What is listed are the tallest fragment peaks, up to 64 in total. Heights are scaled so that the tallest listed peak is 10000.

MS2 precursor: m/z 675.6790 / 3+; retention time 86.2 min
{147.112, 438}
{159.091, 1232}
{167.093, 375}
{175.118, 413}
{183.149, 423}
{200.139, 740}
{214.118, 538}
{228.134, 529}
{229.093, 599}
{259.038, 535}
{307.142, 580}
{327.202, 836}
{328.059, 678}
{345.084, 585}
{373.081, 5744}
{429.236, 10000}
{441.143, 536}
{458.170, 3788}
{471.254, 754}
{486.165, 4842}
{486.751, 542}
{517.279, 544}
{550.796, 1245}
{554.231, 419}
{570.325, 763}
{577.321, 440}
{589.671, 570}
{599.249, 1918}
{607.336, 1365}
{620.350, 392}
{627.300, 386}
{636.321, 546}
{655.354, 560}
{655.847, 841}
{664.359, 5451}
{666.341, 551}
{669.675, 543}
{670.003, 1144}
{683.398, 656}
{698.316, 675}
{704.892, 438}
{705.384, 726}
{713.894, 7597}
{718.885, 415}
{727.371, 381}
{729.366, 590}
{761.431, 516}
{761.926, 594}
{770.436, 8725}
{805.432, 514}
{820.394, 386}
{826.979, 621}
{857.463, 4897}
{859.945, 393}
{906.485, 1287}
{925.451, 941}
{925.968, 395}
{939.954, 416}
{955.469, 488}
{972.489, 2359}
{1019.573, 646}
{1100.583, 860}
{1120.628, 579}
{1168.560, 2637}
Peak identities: 147.11 [y1], 200.14 [int NL-28], 214.12 [int VN], 228.13 [int NL], 259.04 [b2], 307.14 [y2], 327.20 [int LVN], 345.08 [a3], 373.08 [b3], 429.24 [y7(2+)], 458.17 [a4], 471.25 [int NLKD], 486.17 [b4], 486.75 [y8(2+)], 517.28 [y4], 550.80 [y9(2+)], 589.67 [y15(3+)], 599.25 [b5], 607.34 [y10(2+)], 655.35 [y11-18(2+)], 655.85 [y11-17(2+)], 664.36 [y11(2+)], 669.68 [parent-18(3+)], 670.00 [parent-17(3+)], 698.32 [b6], 704.89 [y12-18(2+)], 705.38 [y12-17(2+)], 713.89 [y12(2+)], 761.43 [y13-18(2+)], 761.93 [y13-17(2+)], 770.44 [y13(2+)], 826.98 [y14(2+)], 857.46 [y7], 859.95 [b15(2+)], 925.45 [b8], 939.95 [b16(2+)], 955.47 [y8-17], 972.49 [y8], 1100.58 [y9], 1168.56 [b10]
Match: C(+39.99)DNLLVNLKDPSRPIC(+57.02)K
Match probability: 75%
Neutral mass: 2024.015 Da

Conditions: Biological source: Arabidopsis thaliana. Digestion protease: trypsin.